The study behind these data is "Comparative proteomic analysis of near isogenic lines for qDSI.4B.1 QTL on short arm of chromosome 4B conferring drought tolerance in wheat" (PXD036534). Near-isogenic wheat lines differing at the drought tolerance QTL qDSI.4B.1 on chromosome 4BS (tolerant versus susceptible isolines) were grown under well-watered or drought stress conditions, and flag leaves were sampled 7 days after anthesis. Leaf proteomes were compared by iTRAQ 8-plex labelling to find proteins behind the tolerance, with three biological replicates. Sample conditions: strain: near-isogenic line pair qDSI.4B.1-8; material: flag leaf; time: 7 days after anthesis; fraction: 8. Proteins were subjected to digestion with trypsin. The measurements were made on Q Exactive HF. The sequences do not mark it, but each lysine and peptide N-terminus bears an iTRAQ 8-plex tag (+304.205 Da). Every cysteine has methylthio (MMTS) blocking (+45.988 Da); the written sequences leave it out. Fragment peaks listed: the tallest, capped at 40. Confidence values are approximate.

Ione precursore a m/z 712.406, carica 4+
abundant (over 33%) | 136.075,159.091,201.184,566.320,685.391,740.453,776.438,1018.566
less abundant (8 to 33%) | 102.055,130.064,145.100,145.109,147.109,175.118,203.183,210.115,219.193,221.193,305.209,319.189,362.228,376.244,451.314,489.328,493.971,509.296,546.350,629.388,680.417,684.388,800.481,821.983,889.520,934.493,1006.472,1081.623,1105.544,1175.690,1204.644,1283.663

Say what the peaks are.
451.314 → y1
680.417 → y3
740.453 → y8(2+)
493.971 → y8(3+)
821.983 → y9(2+)
376.244 → b1
489.328 → b2
546.350 → b3
776.438 → b5
889.520 → b6
1018.566 → b7
1204.644 → b8
629.388 → b4-H2O
800.481 → int PGKNV
102.055 → E immonium
136.075 → Y immonium
159.091 → W immonium
305.209 → cleaved tag

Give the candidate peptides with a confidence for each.
AIGTEIEWYPGKNVTQK
Assignment confidence: 99%

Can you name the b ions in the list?
b1, b2, b3, b5, b6, b7 and b8.